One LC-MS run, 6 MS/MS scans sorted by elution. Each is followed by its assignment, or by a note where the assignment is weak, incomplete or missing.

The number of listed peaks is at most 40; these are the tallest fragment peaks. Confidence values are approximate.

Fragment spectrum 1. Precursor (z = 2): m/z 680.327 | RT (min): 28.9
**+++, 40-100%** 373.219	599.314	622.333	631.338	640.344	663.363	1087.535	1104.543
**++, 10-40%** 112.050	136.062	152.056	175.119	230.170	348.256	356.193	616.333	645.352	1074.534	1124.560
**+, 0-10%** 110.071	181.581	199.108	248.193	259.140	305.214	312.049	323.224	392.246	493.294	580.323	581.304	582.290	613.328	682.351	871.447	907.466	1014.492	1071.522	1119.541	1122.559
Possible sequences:
1. [TMTpro]-STST[Phospho]PEPTR, high, 99%
Mods: a TMTpro tag on the N-terminus and phosphorylation on T4; Calculated mass: 1358.6404 Da; Protein's organism: Mus musculus
Peak identities:
| m/z | ion |
|---|---|
| 175.119 | y1 |
| 373.219 | y3 |
| 599.314 | y5 |
| 392.246 | b1 |
| 493.294 | b2 |
| 580.323 | b3 |
| 259.140 | y2-NH3 |
| 356.193 | y3-NH3 |
| 581.304 | y5-H2O |
| 582.290 | y5-NH3 |
| 682.351 | y6-H3PO4 |
| 663.363 | b4-H3PO4 |
| 631.338 | prec-H3PO4^2 |
| 305.214 | tag ion |

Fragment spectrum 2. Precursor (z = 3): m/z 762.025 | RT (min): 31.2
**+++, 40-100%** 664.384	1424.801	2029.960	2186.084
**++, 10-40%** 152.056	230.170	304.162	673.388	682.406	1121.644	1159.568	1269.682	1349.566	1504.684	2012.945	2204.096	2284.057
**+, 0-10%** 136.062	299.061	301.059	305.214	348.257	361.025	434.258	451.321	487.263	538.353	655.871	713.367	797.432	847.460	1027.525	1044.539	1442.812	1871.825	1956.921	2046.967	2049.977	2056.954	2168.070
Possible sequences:
1. [TMTpro]-EQERQS[Phospho]DTEDGSSK[TMTpro], fairly high, 95%
Mods: a TMTpro tag on the N-terminus, phosphorylation on S6 and a TMTpro tag on K14; Calculated mass: 2283.0513 Da; Protein's organism: Mus musculus
Peak identities:
| m/z | ion |
|---|---|
| 451.321 | y1 |
| 538.353 | y2 |
| 682.406 | y4 |
| 797.432 | y5 |
| 1027.525 | y7 |
| 434.258 | b1 |
| 847.460 | b4 |
| 1044.539 | b6-H3PO4 |
| 1159.568 | b7-H3PO4 |
| 1504.684 | b10-H3PO4 |
| 2284.057 | prec |
| 305.214 | tag ion |

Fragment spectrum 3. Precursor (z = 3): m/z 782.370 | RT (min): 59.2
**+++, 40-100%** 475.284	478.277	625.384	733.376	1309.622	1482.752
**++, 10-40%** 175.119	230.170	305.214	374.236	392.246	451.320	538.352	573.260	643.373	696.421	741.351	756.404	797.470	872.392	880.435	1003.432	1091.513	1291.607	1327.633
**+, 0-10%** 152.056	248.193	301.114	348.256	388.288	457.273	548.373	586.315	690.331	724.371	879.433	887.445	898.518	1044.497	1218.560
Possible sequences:
1. [TMTpro]-ST[Phospho]PAMMN[Deamidated]GQGSTTASSK[TMTpro], fairly high, 85%
2. [TMTpro]-ST[Phospho]PAMMNGQ[Deamidated]GSTTASSK[TMTpro], very low, 5%
Mods: a TMTpro tag on the N-terminus, phosphorylation on T2, deamidation on N7 and a TMTpro tag on K17; Calculated mass: 2344.0937 Da; Protein's organism: Mus musculus
Peak identities under the best match:
| m/z | ion |
|---|---|
| 451.320 | y1 |
| 538.352 | y2 |
| 625.384 | y3 |
| 696.421 | y4 |
| 797.470 | y5 |
| 898.518 | y6 |
| 392.246 | b1 |
| 573.260 | b2 |
| 741.351 | b4 |
| 872.392 | b5 |
| 1003.432 | b6 |
| 475.284 | b2-H3PO4 |
| 643.373 | b4-H3PO4 |
| 301.114 | internal N[Deamidated]GQ |
| 305.214 | tag ion |

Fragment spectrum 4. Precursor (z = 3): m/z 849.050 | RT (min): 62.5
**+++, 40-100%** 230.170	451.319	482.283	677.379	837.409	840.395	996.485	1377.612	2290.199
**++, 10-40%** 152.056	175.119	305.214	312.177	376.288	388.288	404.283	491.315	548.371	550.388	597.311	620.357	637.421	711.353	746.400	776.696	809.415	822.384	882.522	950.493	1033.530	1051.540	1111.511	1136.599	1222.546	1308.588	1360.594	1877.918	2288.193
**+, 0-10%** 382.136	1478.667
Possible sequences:
1. [TMTpro]-VSEGC[Carbamidomethyl]LTSS[Phospho]QDGVENDGLHR picked at isotope +1, fairly high, 95%
Mods: a TMTpro tag on the N-terminus, carbamidomethylation on C5 and phosphorylation on S9; Calculated mass: 2543.1284 Da; Protein's organism: Mus musculus
Peak identities:
| m/z | ion |
|---|---|
| 175.119 | y1 |
| 312.177 | y2 |
| 482.283 | y4 |
| 597.311 | y5 |
| 711.353 | y6 |
| 840.395 | y7 |
| 996.485 | y9 |
| 1111.511 | y10 |
| 404.283 | b1 |
| 491.315 | b2 |
| 620.357 | b3 |
| 677.379 | b4 |
| 837.409 | b5 |
| 950.493 | b6 |
| 1051.540 | b7 |
| 822.384 | y7-H2O |
| 1222.546 | y11-NH3 |
| 1308.588 | y12-H3PO4 |
| 1033.530 | b7-H2O |
| 376.288 | a1 |
| 809.415 | a5 |
| 305.214 | tag ion |

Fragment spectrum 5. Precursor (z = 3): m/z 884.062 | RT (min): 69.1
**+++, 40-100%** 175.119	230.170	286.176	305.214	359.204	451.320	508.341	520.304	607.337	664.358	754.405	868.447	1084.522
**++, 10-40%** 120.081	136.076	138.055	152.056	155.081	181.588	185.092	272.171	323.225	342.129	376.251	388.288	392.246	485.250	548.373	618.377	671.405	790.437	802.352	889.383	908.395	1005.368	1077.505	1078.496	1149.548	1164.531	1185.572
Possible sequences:
1. [TMTpro]-SQSFNTDTTTSGISSMSSS[Phospho]PSR picked at isotope +1, low, 45%
2. [TMTpro]-SQSFNTDTTTSGISSMS[Phospho]SSPSR picked at isotope +1, very low, 20%
3. [TMTpro]-SQSFNTDTTTSGISSMSS[Phospho]SPSR picked at isotope +1, very low, 10%
4. [TMTpro]-SQSFNTDTTTSGIS[Phospho]SMSSSPSR picked at isotope +1, very low, 10%
Protein's organism: Mus musculus
Peak identities under the best match:
| m/z | ion |
|---|---|
| 175.119 | y1 |
| 359.204 | y3 |
| 1005.368 | y9 |
| 392.246 | b1 |
| 520.304 | b2 |
| 607.337 | b3 |
| 754.405 | b4 |
| 868.447 | b5 |
| 1084.522 | b7 |
| 1185.572 | b8 |
| 1077.505 | y11-H3PO4 |
| 1164.531 | y12-H3PO4 |
| 185.092 | internal PS |
| 120.081 | imm(F) |
| 305.214 | tag ion |

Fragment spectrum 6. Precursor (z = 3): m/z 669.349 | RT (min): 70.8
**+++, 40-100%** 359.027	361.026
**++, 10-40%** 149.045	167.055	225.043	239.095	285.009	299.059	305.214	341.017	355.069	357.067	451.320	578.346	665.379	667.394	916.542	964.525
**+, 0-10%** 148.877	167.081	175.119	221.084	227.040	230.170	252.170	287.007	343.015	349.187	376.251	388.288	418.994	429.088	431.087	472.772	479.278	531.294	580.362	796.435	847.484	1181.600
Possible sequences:
1. [TMTpro]-SSVSIS[Phospho]PPAESEK[TMTpro], high, 99%
Mods: a TMTpro tag on the N-terminus, phosphorylation on S6 and a TMTpro tag on K13; Calculated mass: 2005.0266 Da; Protein's organism: Mus musculus
Peak identities:
| m/z | ion |
|---|---|
| 451.320 | y1 |
| 580.362 | y2 |
| 667.394 | y3 |
| 796.435 | y4 |
| 964.525 | y6 |
| 531.294 | y7^2 |
| 479.278 | b2 |
| 578.346 | b3 |
| 665.379 | b4 |
| 847.484 | b6-H3PO4 |
| 305.214 | tag ion |

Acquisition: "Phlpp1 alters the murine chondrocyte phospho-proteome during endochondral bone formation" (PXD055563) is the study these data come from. Source species: Mus musculus. Experimental condition: material: chondrocytes; extract: phosphopeptide enriched (Fe-NTA); fraction: 05. Enzyme used for proteolysis: trypsin. Spectra from Orbitrap Fusion Lumos.